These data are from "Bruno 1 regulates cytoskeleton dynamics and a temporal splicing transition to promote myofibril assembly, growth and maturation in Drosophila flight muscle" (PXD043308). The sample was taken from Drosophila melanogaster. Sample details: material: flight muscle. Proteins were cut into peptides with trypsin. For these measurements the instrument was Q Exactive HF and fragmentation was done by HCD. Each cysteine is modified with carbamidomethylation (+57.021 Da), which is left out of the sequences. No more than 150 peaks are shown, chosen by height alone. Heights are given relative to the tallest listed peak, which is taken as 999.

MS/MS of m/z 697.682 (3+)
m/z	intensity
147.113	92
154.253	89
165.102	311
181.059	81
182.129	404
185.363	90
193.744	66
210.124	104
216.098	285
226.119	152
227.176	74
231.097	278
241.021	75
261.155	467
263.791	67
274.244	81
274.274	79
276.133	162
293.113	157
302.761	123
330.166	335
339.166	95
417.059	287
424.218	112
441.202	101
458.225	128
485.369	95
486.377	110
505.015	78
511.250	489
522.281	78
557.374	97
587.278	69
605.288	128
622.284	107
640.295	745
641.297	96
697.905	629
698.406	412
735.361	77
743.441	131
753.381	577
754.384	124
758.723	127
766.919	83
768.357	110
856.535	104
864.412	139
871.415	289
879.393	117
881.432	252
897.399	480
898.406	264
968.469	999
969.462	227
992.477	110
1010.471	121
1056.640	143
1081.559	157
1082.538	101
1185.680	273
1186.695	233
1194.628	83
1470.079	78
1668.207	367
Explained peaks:
147.11	y1 +K
261.16	y2 +N
424.22	y3 +Y
511.25	y4 +S
640.30	y5 +E
753.38	y6 +I
881.43	y7 +Q
968.47	y8 +S
1081.56	y9 +L
1194.63	y10 +L
276.13	b2 +FQ
605.29	b5 +TEV
768.36	b6 +Y
897.40	b7 +E
1010.47	b8 +L
622.28	y5-H2O
735.36	y6-H2O
864.41	y7-NH3
587.28	b5-H2O
879.39	b7-H2O
992.48	b8-H2O
216.10	int. SQ
227.18	int. LL
231.10	int. TE
293.11	int. YE
330.17	int. TEV
458.23	int. QTEV
641.30	y5 M+1
754.38	y6 M+1
898.41	b7 M+1
Interpretation: FQTEVYELLSQIESYNK
Confidence in the match: 0.99
Chemical formula: C95H143N21O32
Bond coverage: 13 of 16
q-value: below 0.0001
Species: Drosophila melanogaster